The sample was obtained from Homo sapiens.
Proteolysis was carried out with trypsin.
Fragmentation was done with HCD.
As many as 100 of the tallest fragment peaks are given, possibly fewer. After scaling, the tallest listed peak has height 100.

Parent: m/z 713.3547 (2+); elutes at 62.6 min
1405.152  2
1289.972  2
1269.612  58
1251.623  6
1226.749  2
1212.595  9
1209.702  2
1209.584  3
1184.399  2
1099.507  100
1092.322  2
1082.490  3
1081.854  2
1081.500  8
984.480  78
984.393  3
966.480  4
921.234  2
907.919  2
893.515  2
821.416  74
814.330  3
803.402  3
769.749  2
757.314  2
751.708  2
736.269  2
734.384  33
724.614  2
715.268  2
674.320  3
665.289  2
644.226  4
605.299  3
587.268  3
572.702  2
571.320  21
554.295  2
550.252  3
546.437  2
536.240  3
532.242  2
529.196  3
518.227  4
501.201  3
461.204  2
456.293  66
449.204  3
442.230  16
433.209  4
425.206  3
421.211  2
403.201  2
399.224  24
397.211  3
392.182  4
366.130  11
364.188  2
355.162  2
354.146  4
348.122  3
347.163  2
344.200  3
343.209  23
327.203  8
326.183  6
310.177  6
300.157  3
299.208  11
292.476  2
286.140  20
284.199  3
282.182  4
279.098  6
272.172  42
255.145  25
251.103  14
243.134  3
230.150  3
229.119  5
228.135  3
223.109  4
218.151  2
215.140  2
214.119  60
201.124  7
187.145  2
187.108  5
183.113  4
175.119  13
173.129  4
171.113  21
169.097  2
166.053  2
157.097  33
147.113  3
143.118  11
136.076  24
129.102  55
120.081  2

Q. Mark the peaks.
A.
129.102  a1
136.076  Y immonium
143.118  int(GL-CO)
157.097  b1
169.097  int(AP)
171.113  int(GL)
175.119  y1
201.124  int(LD-CO)
214.119  b2
223.109  int(YS-CO)
229.119  int(LD)
251.103  int(YS)
255.145  y2-NH3
272.172  y2
279.098  int(DY)
282.182  int(LAP)
286.140  int(GLD)
299.208  a3
300.157  int(DLA)
326.183  y3-NH3
327.203  b3
343.209  y3
348.122  int(DYS-H2O)
366.130  int(DYS)
392.182  int(LDY)
397.211  int(DLAP)
442.230  b4
449.204  int(GLDY)
456.293  y4
529.196  int(DYSY)
550.252  y9 2+
554.295  y5-NH3
571.320  y5
605.299  b5
674.320  b6-H2O
734.384  y6
803.402  y7-H2O
821.416  y7
984.480  y8
1081.500  y9-H2O
1099.507  y9
1212.595  y10
1269.612  y11

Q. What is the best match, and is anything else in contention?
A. [+43.0058]-LGLDYSYDLAPR [near certain]

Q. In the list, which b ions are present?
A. b1, b2, b3, b4 and b5.

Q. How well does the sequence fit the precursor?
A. The m/z calculates to 713.3541, so the error is +0.9 ppm.